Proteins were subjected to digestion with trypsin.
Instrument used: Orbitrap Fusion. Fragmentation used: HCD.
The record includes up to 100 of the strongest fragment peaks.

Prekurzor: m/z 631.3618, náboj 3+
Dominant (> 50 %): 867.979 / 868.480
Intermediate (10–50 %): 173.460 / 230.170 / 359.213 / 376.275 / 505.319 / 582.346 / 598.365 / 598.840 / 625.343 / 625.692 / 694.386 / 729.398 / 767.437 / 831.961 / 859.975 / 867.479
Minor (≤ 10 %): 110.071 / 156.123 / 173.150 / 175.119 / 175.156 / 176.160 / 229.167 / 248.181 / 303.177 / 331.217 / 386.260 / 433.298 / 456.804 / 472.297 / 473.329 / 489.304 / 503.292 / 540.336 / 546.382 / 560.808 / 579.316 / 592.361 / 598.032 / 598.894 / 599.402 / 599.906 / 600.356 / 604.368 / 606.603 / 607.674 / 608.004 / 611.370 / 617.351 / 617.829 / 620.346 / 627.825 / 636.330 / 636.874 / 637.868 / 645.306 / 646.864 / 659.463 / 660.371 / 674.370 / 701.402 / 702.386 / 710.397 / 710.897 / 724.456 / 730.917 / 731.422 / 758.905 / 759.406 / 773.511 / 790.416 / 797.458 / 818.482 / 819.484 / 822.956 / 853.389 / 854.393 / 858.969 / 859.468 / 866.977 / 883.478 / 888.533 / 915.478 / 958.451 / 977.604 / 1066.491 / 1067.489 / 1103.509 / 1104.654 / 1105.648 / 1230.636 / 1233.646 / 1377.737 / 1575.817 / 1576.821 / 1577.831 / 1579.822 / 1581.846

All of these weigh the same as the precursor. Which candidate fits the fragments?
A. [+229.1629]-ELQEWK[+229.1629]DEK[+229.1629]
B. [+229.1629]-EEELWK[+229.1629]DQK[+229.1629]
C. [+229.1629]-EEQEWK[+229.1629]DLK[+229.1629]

A
In terms of matched b and y ions, the counts are 17 for A, 4 for B and 4 for C.

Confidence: 0.99
Peaks accounted for: 230.170: tag ion; 331.217: a1; 359.213: b1; 376.275: y1; 472.297: b2; 489.304: y4²⁺; 505.319: y2; 582.346: y5²⁺; 600.356: b3; 620.346: y3; 625.692: precursor-NH3³⁺; 636.874: b6²⁺; 637.868: y6-H2O²⁺; 646.864: y6²⁺; 694.386: b7²⁺; 701.402: a4; 702.386: y7-NH3²⁺; 710.897: y7²⁺; 729.398: b4; 758.905: b8²⁺; 759.406: b8²⁺+i; 767.437: y8²⁺; 915.478: b5; 977.604: y4